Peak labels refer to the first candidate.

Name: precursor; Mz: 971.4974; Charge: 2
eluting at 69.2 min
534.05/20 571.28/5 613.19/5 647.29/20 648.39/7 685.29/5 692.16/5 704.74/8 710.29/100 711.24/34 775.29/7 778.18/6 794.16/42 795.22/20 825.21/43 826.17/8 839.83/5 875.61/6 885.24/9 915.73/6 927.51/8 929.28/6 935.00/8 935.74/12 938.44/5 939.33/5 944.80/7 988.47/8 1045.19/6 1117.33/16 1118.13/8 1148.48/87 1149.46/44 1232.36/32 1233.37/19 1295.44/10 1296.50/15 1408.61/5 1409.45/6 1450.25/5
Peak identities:
534.05 b4+
613.19 y5+
647.29 b5+
692.16 y6-H2O+
704.74 y12++
710.29 y6+
711.24 y6+ 13C
794.16 b6+
795.22 b6+ 13C
825.21 y7+
826.17 y7+ 13C
938.44 y8+
1117.33 b9+
1118.13 b9+ 13C
1148.48 y10+
1149.46 y10+ 13C
1232.36 b10+
1233.37 b10+ 13C
1295.44 y11+
Candidates:
* (cam)-FEEALM(ox)PLLDPPLEVR - 0.35

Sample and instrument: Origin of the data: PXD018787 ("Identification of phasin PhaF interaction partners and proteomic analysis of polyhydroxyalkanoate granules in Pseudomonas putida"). The material is from Pseudomonas putida KT2440. Cleaved with trypsin. Setup: LTQ Orbitrap Velos, CID. Low-resolution MS/MS; allow 0.5 m/z on fragment masses.